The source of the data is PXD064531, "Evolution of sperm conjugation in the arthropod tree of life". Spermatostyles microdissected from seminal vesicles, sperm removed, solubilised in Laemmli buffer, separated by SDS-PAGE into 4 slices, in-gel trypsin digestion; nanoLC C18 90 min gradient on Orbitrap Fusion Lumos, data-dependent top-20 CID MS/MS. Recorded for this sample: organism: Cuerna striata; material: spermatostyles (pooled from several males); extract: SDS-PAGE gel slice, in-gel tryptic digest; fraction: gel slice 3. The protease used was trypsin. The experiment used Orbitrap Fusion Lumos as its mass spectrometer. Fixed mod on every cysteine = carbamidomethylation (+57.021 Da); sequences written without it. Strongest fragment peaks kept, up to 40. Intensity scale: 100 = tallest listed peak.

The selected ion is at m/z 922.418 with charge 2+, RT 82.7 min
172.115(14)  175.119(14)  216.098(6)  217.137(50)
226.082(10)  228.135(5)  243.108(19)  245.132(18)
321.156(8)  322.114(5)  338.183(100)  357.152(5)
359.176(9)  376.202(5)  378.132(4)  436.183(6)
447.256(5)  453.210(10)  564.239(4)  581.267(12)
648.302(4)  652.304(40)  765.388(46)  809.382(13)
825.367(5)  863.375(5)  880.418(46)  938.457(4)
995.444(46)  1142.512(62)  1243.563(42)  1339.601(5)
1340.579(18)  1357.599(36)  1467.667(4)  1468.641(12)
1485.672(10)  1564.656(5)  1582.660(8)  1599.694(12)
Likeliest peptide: MINQNTFDDIAQDYR, confident, 99%
Mods: none
Molecular formula: C78H118N22O28S
Share of listed intensity explained: 90%
Bond coverage: 13 of 14
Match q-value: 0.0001
Protein match: Uncharacterized protein (g.24733, A0A1B6GIP3)
Protein positions: 301-315
Explained peaks: 338.183 y2 | 1142.512 y9 | 217.137 a2 | 765.388 y6 | 880.418 y7 | 995.444 y8 | 1243.563 y10 | 652.304 y5 | 1357.599 y11 | 243.108 int. NQ | 1340.579 y11-NH3 | 245.132 b2 | 175.119 y1 | 1599.694 y13 | 1468.641 y12-NH3 | 581.267 y4 | 453.210 y3 | 1485.672 y12 | 359.176 b3 | 321.156 y2-NH3 | 1582.660 y13-NH3 | 436.183 y3-NH3 | 216.098 int. NT | 1339.601 y11-H2O | 357.152 int. NQN | 228.135 int. IN | 564.239 y4-NH3 | 1467.667 y12-H2O | 378.132 int. FDD